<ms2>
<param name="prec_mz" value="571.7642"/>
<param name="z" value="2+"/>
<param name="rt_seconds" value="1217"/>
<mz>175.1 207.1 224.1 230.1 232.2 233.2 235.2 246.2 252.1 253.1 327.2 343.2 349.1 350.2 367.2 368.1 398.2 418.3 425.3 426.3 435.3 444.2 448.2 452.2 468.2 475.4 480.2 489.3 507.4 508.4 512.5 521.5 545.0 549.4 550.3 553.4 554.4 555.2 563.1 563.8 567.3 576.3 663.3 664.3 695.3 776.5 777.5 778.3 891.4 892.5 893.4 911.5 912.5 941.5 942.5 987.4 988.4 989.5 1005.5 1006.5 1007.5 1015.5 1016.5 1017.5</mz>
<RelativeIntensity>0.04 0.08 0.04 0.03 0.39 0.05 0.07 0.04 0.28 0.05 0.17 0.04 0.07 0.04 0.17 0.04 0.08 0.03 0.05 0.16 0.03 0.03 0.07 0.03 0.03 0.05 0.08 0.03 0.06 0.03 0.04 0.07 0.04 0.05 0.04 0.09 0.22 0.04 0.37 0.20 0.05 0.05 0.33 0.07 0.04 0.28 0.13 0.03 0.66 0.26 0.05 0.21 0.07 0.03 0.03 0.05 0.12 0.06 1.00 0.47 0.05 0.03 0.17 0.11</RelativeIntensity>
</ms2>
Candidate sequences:
- HNDLSQTDGR [0.99]
Modified residues: none
Mass error: +2.3 ppm
Observed mass: 1141.514 Da
Order not shown by the fragments: T7-D8
Fragment assignments: 175.1 (y(1)+); 232.2 (y(2)+); 448.2 (y(4)+); 576.3 (y(5)+); 663.3 (y(6)+); 776.5 (y(7)+); 891.4 (y(8)+); 1005.5 (y(9)+); 252.1 (b(2)+); 367.2 (b(3)+); 480.2 (b(4)+); 567.3 (b(5)+); 695.3 (b(6)+); 911.5 (b(8)+); 987.4 (y(9)-H2O+); 988.4 (y(9)-NH3+); 235.2 (b(2)-NH3+); 349.1 (b(3)-H2O+); 224.1 (a(2)+); 452.2 (a(4)+); 563.1 (precursor-H2O++); 368.1 (b(3)+ iso1); 664.3 (y(6)+ iso1); 777.5 (y(7)+ iso1); 892.5 (y(8)+ iso1); 912.5 (b(8)+ iso1); 989.5 (y(9)-NH3+ iso1); 1006.5 (y(9)+ iso1)

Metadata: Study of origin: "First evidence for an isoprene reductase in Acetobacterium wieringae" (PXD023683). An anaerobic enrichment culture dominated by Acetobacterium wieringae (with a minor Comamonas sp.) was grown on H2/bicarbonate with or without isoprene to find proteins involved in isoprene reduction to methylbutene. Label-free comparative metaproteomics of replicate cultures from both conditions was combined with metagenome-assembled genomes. Sample details: organism: enrichment culture (Acetobacterium wieringae and Comamonas sp.); material: cells; medium: H2/bicarbonate minimal medium; treatment: isoprene; time: 10 days. Proteolysis: trypsin. Run on Orbitrap Fusion Lumos, fragmented with HCD. MS2 resolution: low (0.5 m/z tolerance).